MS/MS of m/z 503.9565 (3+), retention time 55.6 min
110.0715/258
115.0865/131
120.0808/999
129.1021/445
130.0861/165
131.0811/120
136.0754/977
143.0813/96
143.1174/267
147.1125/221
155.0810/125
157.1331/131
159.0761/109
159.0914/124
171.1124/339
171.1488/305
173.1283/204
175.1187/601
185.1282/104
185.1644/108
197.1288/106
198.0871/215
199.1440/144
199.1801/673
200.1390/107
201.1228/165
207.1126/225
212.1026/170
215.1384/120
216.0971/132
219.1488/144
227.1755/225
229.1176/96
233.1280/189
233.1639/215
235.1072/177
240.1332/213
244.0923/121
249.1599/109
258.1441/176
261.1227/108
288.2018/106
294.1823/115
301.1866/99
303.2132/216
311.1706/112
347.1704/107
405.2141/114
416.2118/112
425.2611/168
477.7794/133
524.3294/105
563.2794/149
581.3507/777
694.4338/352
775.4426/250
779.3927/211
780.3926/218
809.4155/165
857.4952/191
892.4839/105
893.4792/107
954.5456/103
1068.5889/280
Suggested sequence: LGSALGGPYLGVHLR
Match probability: 99%
Other possibilities: n/a
Modifications: none | Formula: C69H112N20O18 | Calculated monoisotopic mass: 1508.8463 Da | Precursor mass error: +0.9 ppm | Protein match: GDP-fucose protein O-fucosyltransferase 2 (POFUT2, Q9Y2G5) | Protein positions: 280-294 | Residues the ladder does not order: L1-G2, A4-L5
Labelled peaks:
110.0715/258 <imm H>
115.0865/131 <none>
120.0808/999 <none>
129.1021/445 <none>
130.0861/165 <none>
131.0811/120 <none>
136.0754/977 <imm Y>
143.0813/96 <none>
143.1174/267 <a2>
147.1125/221 <none>
155.0810/125 <none>
157.1331/131 <none>
159.0761/109 <none>
159.0914/124 <none>
171.1124/339 <b2>
171.1488/305 <none>
173.1283/204 <none>
175.1187/601 <y1>
185.1282/104 <none>
185.1644/108 <none>
197.1288/106 <none>
198.0871/215 <GSA-H2O internal>
199.1440/144 <none>
199.1801/673 <none>
200.1390/107 <none>
201.1228/165 <none>
207.1126/225 <none>
212.1026/170 <GGP internal>
215.1384/120 <none>
216.0971/132 <GSA internal>
219.1488/144 <none>
227.1755/225 <none>
229.1176/96 <none>
233.1280/189 <none>
233.1639/215 <none>
235.1072/177 <none>
240.1332/213 <b3-H2O>
244.0923/121 <none>
249.1599/109 <none>
258.1441/176 <b3>
261.1227/108 <none>
288.2018/106 <y2>
294.1823/115 <none>
301.1866/99 <none>
303.2132/216 <none>
311.1706/112 <b4-H2O>
347.1704/107 <none>
405.2141/114 <none>
416.2118/112 <none>
425.2611/168 <y3>
477.7794/133 <y8(2+)>
524.3294/105 <y4>
563.2794/149 <none>
581.3507/777 <y5>
694.4338/352 <y6>
775.4426/250 <none>
779.3927/211 <none>
780.3926/218 <none>
809.4155/165 <none>
857.4952/191 <y7>
892.4839/105 <none>
893.4792/107 <none>
954.5456/103 <y8>
1068.5889/280 <y10>

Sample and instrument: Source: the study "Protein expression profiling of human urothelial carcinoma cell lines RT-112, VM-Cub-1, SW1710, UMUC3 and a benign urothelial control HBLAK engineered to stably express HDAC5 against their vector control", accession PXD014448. Sample: Homo sapiens. Sample conditions: strain: SW1710; material: cultured cells; genotype: HDAC5 overexpression (lentiviral); health: urothelial carcinoma; medium: DMEM GlutaMAX with 10% fetal calf serum. Protease for the digest: trypsin. Peptides were fragmented with HCD and the spectra were recorded on Q Exactive.